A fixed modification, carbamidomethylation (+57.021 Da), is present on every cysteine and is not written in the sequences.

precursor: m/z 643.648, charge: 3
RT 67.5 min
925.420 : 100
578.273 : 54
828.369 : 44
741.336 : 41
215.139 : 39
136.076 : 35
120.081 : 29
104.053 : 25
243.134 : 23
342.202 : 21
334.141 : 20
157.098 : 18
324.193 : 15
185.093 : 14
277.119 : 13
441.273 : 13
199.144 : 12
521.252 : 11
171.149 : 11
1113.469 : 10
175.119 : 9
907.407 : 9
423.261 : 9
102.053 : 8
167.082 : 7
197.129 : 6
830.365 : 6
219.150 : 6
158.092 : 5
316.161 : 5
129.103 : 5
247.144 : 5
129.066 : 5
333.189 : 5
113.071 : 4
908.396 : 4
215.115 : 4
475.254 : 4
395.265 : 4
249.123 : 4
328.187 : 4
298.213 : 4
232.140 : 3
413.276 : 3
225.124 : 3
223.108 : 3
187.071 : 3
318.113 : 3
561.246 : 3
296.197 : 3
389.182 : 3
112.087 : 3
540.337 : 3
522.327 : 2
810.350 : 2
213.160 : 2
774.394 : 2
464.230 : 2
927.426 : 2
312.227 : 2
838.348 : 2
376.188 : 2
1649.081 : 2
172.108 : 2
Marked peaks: 175.119 y1, 232.140 y2, 333.189 y3, 464.230 y4, 521.252 y5, 578.273 y6, 741.336 y7, 828.369 y8, 925.420 y9, 243.134 b2, 342.202 b3, 441.273 b4, 540.337 b5, 158.092 y1-17, 215.115 y2-17, 316.161 y3-17, 561.246 y6-17, 810.350 y8-18, 907.407 y9-18, 908.396 y9-17, 225.124 b2-18, 324.193 b3-18, 423.261 b4-18, 522.327 b5-18, 102.053 a1, 215.139 a2, 413.276 a4, 157.098 internal PS-28, 167.082 internal PS-18, 171.149 internal VV-28, 185.093 internal PS, 187.071 internal EG, 199.144 internal VV, 213.160 internal IV, 219.150 internal VF-28, 247.144 internal VF, 249.123 internal FE-28, 277.119 internal FE, 298.213 internal VVV, 312.227 internal IVV, 318.113 internal EGM, 334.141 internal FEG, 376.188 internal VFE, 475.254 internal VVFE, 104.053 Imm-M, 112.087 Imm-R-17, 120.081 Imm-F, 136.076 Imm-Y
Sequence: EIVVVFEGMPSYGGMTGR [99%]
Molecular formula: C85H133N21O26S2
Monoisotopic mass: 1927.9172 Da
Explained intensity: 92%
Cleavages seen: 13 of 17
From protein: Tyrosine phenol-lyase (tpl, A0A0B7GY79)
Protein positions: 286-303

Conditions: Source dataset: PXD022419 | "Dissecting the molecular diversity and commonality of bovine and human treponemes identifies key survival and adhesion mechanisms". The peptides result from digestion with trypsin. Instrument for these spectra: Q Exactive.